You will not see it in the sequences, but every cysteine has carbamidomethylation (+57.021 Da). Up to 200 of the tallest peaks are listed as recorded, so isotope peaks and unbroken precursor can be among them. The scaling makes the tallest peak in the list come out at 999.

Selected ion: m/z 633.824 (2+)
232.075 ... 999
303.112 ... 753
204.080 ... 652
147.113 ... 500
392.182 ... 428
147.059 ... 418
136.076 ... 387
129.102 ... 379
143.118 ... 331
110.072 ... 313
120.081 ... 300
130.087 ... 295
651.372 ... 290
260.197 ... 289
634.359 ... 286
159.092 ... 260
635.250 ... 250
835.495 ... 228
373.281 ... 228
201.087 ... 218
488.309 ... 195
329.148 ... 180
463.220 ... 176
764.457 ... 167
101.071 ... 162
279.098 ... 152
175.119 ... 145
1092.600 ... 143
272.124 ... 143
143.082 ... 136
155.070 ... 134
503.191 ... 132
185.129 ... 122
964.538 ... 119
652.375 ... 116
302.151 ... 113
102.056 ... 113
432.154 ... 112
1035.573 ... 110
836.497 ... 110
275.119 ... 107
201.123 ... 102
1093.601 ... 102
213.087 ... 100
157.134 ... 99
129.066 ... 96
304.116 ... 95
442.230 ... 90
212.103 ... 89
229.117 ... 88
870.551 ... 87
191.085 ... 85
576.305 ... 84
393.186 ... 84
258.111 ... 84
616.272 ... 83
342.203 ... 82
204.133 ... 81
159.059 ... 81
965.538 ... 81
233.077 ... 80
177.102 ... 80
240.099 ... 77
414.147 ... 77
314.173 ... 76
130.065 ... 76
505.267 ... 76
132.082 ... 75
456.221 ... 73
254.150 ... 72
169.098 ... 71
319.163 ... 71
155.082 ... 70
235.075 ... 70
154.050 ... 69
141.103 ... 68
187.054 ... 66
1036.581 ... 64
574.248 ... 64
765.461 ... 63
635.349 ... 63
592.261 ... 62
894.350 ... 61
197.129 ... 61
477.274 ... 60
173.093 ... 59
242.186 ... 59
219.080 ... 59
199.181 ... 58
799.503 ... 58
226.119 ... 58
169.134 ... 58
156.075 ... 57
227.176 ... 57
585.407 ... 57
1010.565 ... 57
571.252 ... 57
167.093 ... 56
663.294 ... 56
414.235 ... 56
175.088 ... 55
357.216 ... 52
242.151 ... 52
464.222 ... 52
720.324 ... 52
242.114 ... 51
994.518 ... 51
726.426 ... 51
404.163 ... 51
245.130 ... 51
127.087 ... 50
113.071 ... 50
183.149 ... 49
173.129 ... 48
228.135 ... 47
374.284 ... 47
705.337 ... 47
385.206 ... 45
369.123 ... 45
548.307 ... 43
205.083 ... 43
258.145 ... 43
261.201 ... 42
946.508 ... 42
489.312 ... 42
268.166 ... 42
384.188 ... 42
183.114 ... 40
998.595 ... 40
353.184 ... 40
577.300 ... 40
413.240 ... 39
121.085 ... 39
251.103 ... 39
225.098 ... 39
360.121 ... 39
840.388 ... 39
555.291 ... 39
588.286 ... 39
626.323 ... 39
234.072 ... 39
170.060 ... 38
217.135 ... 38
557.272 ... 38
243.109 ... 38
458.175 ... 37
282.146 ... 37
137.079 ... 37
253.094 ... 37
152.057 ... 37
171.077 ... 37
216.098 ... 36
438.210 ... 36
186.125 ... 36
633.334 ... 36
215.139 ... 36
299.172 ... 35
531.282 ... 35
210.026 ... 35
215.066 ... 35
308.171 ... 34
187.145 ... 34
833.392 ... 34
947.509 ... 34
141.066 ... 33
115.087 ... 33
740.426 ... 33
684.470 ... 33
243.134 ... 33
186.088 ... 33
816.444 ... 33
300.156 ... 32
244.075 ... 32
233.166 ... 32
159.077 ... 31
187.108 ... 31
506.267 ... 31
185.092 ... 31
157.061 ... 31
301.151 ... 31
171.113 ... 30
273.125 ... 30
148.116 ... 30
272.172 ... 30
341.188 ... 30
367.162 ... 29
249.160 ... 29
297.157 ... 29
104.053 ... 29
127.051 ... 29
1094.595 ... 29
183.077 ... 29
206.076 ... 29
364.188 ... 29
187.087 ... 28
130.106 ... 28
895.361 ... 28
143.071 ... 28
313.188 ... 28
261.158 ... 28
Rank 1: [Carbamyl]-MGAEAIYDLLK
Certainty: highly likely, 85%
Formula: C56H91N13O18S
Calculated monoisotopic mass: 1265.6326 Da
Share of listed intensity explained: 58%
Bond coverage: 10 of 10
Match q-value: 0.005
Precursor neutral mass: 1265.633 Da
Identified fragments: 101.07 int(GA-CO) | 102.06 immonium E | 104.05 immonium M | 129.07 int(GA) | 129.10 y(1)-H2O | 130.09 y(1)-NH3 | 130.11 y(1)-H2O iso1 | 136.08 immonium Y | 137.08 immonium Y iso1 | 147.06 a(1) | 147.11 y(1) | 148.12 y(1) iso1 | 157.13 int(AI-CO) | 173.09 int(AE-CO) | 183.08 int(AE-H2O) | 185.13 int(AI) | 199.18 int(LL-CO) | 201.09 int(AE) | 201.12 int(DL-CO) | 204.08 a(2) | 205.08 a(2) iso1 | 227.18 int(LL) | 229.12 int(DL) | 232.08 b(2) | 233.08 b(2) iso1 | 240.10 int(GAE-H2O) | 242.19 y(2)-H2O | 251.10 int(YD-CO) | 258.11 int(GAE) | 260.20 y(2) | 261.20 y(2) iso1 | 272.12 int(AEA) | 273.13 int(AEA) iso1 | 275.12 a(3) | 279.10 int(YD) | 303.11 b(3) | 304.12 b(3) iso1 | 314.17 int(EAI) | 329.15 int(GAEA) | 342.20 int(DLL) | 373.28 y(3) | 374.28 y(3) iso1 | 385.21 int(AEAI) | 392.18 int(IYD) | 393.19 int(IYD) iso1 | 404.16 a(4) | 414.15 b(4)-H2O | 432.15 b(4) | 463.22 int(AIYD) | 464.22 int(AIYD) iso1 | 488.31 y(4) | 489.31 y(4) iso1 | 503.19 b(5) | 505.27 int(IYDL) | 506.27 int(IYDL) iso1 | 588.29 a(6) | 616.27 b(6) | 651.37 y(5) | 652.38 y(5) iso1 | 764.46 y(6) | 765.46 y(6) iso1 | 835.50 y(7) | 836.50 y(7) iso1 | 964.54 y(8) | 965.54 y(8) iso1 | 1035.57 y(9) | 1036.58 y(9) iso1 | 1092.60 y(10) | 1093.60 y(10) iso1 | 1094.60 y(10) iso2

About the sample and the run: The material is from Methylomonas sp. Sample conditions: strain: DH-1; material: cells; medium: nitrate mineral salts medium with 20% methane. The peptides come from proteins digested with trypsin. Fragmentation was carried out by HCD, with Q Exactive Plus as the instrument.